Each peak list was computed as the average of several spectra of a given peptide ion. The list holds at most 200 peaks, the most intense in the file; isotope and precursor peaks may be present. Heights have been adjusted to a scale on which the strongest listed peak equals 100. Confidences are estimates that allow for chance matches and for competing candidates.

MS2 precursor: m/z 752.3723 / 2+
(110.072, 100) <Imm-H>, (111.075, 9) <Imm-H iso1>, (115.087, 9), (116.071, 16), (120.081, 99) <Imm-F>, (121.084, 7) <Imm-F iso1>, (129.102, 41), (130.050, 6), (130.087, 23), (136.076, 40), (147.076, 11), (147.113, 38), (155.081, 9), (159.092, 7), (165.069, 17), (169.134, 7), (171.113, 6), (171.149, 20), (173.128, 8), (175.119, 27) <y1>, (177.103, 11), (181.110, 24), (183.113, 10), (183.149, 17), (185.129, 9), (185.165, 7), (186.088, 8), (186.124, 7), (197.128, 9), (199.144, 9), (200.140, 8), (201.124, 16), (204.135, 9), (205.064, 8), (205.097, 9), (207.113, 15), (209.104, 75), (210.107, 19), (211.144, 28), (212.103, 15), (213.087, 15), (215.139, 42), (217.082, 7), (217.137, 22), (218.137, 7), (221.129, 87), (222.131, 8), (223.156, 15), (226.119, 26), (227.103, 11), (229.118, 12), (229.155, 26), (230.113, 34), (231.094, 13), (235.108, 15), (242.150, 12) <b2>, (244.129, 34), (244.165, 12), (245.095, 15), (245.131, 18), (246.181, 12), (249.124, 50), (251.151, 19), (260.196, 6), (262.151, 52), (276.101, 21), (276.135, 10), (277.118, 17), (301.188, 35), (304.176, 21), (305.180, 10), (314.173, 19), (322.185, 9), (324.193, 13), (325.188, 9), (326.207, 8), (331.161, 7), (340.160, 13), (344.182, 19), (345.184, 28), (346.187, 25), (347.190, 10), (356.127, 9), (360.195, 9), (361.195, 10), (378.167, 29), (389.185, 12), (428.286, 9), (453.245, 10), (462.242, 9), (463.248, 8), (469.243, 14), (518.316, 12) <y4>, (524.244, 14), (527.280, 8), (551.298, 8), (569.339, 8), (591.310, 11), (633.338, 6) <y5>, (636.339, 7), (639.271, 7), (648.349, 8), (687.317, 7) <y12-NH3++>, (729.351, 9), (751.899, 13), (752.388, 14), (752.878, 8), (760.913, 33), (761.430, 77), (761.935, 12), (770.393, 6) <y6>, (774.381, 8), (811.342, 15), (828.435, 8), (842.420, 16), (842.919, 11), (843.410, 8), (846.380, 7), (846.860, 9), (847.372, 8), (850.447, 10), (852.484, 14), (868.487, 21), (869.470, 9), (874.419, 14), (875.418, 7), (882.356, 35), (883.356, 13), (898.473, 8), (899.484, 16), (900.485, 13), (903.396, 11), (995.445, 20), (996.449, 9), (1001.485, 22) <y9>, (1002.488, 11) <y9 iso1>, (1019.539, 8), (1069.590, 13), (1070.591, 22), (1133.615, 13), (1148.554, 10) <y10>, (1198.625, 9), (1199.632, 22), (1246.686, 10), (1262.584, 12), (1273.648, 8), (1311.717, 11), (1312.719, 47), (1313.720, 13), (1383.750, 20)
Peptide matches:
- LQNFGSSHDIMVR, 90%
Mods: none | Molecular formula: C64H102N20O20S | Share of listed intensity explained: 13% | Source protein: Protein translocase subunit SecF (secF, P0AG93) | Species: Escherichia coli

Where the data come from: Taxon: Escherichia coli. Peptide fragmentation: HCD.